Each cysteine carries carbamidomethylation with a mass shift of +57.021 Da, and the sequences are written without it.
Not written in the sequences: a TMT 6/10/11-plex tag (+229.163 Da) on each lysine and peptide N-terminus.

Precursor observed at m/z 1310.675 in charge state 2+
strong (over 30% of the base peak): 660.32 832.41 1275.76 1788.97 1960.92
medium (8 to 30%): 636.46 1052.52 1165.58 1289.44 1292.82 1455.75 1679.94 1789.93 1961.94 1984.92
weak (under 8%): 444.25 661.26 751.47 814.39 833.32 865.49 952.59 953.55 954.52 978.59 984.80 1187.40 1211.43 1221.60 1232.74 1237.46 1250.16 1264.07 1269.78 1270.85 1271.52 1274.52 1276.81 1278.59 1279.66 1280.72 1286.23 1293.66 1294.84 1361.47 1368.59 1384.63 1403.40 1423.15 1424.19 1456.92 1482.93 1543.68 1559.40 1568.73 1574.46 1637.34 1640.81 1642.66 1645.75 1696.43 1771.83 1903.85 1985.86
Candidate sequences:
  VDTDGN(+0.98)GYISFNELNDLFK 98%
Molecular formula: C112[13C]8H180N24[15N]2O39
Calculated mass: 2619.3110 Da
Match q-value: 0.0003
Precursor neutral mass: 2619.335 Da
Interpreted peaks: {"1788.97": "y13", "832.41": "b6", "1960.92": "y15", "660.32": "b4", "1455.75": "y10", "1984.92": "b16", "1789.93": "y13 13C", "1165.58": "b9", "636.46": "y3", "1961.94": "y15 13C", "1052.52": "b8", "978.59": "y6", "1456.92": "y10 13C", "1642.66": "b13", "1771.83": "y13-NH3", "865.49": "y5", "1368.59": "y9", "952.59": "y14²⁺", "814.39": "b6-H2O", "444.25": "b2", "1568.73": "y11", "1903.85": "y14", "1221.60": "y8", "751.47": "y4", "833.32": "b6 13C", "1985.86": "b16 13C", "661.26": "b4 13C"}

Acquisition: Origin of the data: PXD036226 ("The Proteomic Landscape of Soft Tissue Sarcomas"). Taxonomy: Homo sapiens. Experimental condition: material: formalin-fixed paraffin-embedded tumour tissue; clinical group: soft tissue sarcoma; mixed: 10 sarcoma patient samples plus pooled reference; fraction: high-pH fraction 04. Digestion of the proteins employed trypsin. Precursors were fragmented using CID; instrument: Orbitrap Fusion Lumos. Fragments were measured at unit resolution, so match them within 0.5 m/z.